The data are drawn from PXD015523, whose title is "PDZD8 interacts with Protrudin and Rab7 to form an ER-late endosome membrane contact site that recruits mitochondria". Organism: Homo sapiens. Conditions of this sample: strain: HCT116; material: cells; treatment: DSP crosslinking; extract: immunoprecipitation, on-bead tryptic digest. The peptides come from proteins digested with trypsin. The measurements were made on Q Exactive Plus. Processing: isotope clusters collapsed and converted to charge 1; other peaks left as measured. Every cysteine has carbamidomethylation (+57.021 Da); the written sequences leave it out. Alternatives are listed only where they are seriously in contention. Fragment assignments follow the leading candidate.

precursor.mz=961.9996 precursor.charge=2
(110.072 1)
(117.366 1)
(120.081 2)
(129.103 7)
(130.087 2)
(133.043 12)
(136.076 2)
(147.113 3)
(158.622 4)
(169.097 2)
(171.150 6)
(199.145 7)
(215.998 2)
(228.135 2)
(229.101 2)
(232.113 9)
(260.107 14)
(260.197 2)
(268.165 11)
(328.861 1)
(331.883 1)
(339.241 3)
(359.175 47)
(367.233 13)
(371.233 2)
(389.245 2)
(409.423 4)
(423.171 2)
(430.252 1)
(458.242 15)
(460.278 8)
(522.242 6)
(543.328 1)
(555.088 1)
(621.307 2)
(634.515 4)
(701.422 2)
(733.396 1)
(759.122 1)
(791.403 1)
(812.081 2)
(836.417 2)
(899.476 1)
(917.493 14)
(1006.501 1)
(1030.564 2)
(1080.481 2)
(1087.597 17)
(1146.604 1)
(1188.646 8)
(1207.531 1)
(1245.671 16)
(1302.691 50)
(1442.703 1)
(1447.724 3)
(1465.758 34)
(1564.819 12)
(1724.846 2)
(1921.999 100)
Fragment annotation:
| m/z | ion |
|---|---|
| 147.113 | y1 +K |
| 260.197 | y2 +L |
| 389.245 | y3 +E |
| 460.278 | y4 +A |
| 701.422 | y6 +QI |
| 917.493 | y8 +SE |
| 1030.564 | y9 +I |
| 1087.597 | y10 +G |
| 1188.646 | y11 +T |
| 1245.671 | y12 +G |
| 1302.691 | y13 +G |
| 1465.758 | y14 +Y |
| 1564.819 | y15 +V |
| 1724.846 | y16 +C |
| 199.145 | b2 +VV |
| 359.175 | b3 +C |
| 458.242 | b4 +V |
| 621.307 | b5 +Y |
| 1006.501 | b10 |
| 129.103 | y1-H2O |
| 130.087 | y1-NH3 |
| 371.233 | y3-H2O |
| 899.476 | y8-H2O |
| 1447.724 | y14-H2O |
| 171.150 | a2 |
| 430.252 | a4 |
| 232.113 | internal-VC-CO |
| 260.107 | internal-VC |
| 423.171 | internal-CVY |
| 522.242 | internal-VCVY |
| 133.043 | immonium C(cam) |
| 136.076 | immonium Y |
Suggested sequence: VVCVYGGTGISEQIAELK (prob. 99%)
Mods: only the fixed ones
Chemical formula: C84H139N21O28S
Theoretical neutral mass: 1921.9819 Da
Explained intensity: 65%
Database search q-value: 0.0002
Source protein: Probable ATP-dependent RNA helicase DDX46 (DDX46, Q7L014)
Location: 476-493
Organism: Homo sapiens
Observed mass: 1921.985 Da
Order not shown by the fragments: S11-E12, Q13-I14